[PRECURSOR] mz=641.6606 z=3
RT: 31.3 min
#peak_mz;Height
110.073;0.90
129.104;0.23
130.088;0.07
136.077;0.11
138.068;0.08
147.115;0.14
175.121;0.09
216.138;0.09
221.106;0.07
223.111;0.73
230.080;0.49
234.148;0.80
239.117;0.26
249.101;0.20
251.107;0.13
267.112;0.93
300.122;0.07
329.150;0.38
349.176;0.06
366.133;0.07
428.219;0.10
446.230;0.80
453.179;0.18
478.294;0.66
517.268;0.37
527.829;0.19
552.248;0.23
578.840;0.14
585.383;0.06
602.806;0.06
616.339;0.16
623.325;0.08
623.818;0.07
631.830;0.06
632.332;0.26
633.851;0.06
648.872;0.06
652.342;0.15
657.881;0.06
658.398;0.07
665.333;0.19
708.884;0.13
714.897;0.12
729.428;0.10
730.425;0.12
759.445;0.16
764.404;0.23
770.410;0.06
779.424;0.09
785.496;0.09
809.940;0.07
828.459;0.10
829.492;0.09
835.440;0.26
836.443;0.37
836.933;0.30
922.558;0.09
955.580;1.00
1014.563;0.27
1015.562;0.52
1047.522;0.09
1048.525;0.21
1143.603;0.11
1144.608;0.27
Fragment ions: {"110.07": "imm(H)", "136.08": "imm(Y)", "175.12": "y1+", "223.11": "a2+", "251.11": "b2+", "366.13": "b3+", "578.84": "y10++", "585.38": "y5+", "648.87": "y12-H2O++", "657.88": "y12++", "714.90": "y13++", "770.41": "y14-H2O++", "779.42": "y14++", "785.50": "y7+", "836.93": "y15++", "922.56": "y8+"}
Proposed peptide: SYDENGTPHHTVTPIVR
Conf.: confident, 99%
PTMs: none
Theoretical neutral mass: 1921.9282 Da
Precursor mass error: +16.5 ppm
Backbone bonds with an ion: 9 of 16
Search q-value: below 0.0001
Precursor neutral mass: 1921.960 Da
Order taken from the database: S1-Y2, G6-T7, P8-H9, T11-V12, T13-V16
Further peaks fit a co-eluting peptide: HEGEVIVAPDSK/2 at m/z 640.84, with y1+ 147.12, y2+ 234.15, b2+ 267.11, y3+ 349.18, y4+ 446.23, b4+ 453.18, y5+ 517.27, b5+ 552.25, y6+ 616.34, b6+ 665.33, b7+ 764.40, b8+ 835.44, y10+ 1014.56, b10+ 1047.52, y11+ 1143.60

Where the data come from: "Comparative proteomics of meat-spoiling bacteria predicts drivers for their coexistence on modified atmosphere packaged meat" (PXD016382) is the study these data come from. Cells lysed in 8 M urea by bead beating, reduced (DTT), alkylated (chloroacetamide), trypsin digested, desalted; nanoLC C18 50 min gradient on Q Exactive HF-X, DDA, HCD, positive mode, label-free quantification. Experimental condition: material: bacterial cells; medium: meat simulation medium; time: exponential growth phase. Proteins were proteolysed with trypsin. Run on Q Exactive HF-X, fragmented with HCD.